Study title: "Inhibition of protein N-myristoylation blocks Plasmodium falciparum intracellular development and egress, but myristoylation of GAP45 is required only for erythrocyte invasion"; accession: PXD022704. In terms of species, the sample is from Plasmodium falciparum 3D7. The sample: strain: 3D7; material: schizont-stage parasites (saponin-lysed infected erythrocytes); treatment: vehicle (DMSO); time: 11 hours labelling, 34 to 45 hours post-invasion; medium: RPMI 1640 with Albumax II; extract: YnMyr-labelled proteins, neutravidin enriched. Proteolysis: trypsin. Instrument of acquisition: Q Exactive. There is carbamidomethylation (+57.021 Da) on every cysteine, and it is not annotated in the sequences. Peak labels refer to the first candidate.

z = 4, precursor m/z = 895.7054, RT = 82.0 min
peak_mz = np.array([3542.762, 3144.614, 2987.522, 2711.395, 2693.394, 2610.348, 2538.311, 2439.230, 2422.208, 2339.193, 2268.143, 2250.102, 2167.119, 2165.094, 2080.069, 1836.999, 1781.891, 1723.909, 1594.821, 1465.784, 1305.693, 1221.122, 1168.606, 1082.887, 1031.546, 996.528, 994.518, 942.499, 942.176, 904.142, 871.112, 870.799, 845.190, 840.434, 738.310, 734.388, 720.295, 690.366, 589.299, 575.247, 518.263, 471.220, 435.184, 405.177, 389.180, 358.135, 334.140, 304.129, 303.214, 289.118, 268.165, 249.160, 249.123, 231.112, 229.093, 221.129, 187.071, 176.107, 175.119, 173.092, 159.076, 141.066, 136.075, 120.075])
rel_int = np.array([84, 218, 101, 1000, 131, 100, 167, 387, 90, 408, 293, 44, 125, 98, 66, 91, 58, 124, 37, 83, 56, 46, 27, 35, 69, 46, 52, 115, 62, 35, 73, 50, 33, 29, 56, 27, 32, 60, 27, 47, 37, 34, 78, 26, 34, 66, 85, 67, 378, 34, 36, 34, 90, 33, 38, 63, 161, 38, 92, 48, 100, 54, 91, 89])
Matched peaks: 175.12 y1 +R, 303.21 y2 +K, 1031.55 y9, 1168.61 y10 +H, 1465.78 y13 +SPL, 1594.82 y14 +E, 2080.07 y18, 2167.12 y19 +S, 2268.14 y20 +T, 2339.19 y21 +A, 2610.35 y24 +AVT, 1305.69 y24(2+), 870.80 y24(3+), 2711.40 y25 +T, 942.18 y26(3+) +I, 2987.52 y27 +Y, 996.53 y27(3+), 1082.89 y30(3+) +TGT, 187.07 b2 +GE, 334.14 b3 +F, 435.18 b4 +T, 2422.21 y22-18, 2693.39 y25-18, 575.25 b6-18, 738.31 b7-18, 159.08 a2, 173.09 int. TA, 221.13 int. FT-28, 231.11 int. FT-18, 249.12 int. FT, 136.08 Imm-Y
Possible sequences:
#1 GEFTGTYITAVTATSN(+0.98)EIKESPLHGTQNTINKR - 50%
#2 GEFTGTYITAVTATSNEIKESPLHGTQNTIN(+0.98)KR - 20%
The peaks do not settle the modification site.
Observed mass: 3578.792 Da